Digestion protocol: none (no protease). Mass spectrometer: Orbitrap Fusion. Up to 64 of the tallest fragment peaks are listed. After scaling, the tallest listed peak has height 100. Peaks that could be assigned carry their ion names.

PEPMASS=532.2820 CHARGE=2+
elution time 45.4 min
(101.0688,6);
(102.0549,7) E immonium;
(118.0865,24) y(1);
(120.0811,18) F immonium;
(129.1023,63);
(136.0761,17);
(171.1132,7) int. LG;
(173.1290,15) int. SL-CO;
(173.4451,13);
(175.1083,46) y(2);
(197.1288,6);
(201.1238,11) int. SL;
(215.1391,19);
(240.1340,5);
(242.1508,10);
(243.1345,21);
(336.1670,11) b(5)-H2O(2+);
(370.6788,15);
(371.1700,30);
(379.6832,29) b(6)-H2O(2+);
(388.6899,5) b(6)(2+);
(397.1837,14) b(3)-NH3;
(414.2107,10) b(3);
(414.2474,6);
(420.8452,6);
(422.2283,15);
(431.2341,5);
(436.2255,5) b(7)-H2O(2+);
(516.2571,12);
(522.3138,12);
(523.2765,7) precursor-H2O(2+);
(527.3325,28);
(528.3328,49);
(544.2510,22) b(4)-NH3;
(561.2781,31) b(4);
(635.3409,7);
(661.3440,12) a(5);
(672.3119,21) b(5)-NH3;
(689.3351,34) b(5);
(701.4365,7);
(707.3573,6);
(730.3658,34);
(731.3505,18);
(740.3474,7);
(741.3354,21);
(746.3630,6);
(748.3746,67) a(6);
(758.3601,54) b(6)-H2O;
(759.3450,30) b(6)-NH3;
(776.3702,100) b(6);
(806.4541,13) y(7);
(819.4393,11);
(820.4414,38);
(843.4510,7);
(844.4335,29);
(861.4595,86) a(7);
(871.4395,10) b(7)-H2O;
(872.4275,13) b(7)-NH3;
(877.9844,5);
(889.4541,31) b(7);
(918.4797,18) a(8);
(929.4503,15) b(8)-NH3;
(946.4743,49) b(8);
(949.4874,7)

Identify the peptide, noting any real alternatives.
* QERFQSLGV (99%)

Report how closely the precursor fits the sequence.
Theoretical m/z = 532.2802, thus error = +3.4 ppm.

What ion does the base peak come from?
m/z 776.3702 is identified as b(6), representing the first 6 residues (QERFQS), charge 1+.